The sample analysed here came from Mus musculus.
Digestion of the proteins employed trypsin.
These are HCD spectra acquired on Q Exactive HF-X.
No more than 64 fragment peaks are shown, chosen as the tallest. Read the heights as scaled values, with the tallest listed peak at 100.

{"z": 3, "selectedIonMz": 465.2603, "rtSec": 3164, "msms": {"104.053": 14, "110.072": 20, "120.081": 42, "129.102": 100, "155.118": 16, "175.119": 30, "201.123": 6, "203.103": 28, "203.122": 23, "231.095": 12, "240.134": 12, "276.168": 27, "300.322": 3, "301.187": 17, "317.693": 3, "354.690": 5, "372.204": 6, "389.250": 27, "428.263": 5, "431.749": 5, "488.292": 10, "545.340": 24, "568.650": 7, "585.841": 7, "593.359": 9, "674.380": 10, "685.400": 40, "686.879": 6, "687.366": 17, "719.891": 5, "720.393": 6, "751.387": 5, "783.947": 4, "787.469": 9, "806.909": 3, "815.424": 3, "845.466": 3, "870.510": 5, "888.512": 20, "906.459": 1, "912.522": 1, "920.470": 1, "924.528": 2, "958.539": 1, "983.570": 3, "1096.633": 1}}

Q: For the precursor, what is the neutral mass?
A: 1392.759 Da [(m/z − 1.00728) × 3].

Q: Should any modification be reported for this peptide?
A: No.

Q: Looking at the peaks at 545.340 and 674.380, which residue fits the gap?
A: The residue mass of glutamate (E) is 129.043, which matches the gap of 129.040.

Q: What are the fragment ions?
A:
y(1): 175.119
y(2): 276.168
y(3): 389.250
y(5): 545.340
y(6): 674.380
y(7): 787.469
y(8): 888.512
b(2): 231.095
b(6): 720.393
b(8): 906.459
y(8)-H2O: 870.510
a(2): 203.103
F immonium: 120.081

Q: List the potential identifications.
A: TEFKTLEGVITR - secure, 99%

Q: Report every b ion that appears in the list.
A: b2, b6 and b8.

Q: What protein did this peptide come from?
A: DNA repair protein RAD50 (Rad50, P70388), residues 109 to 120.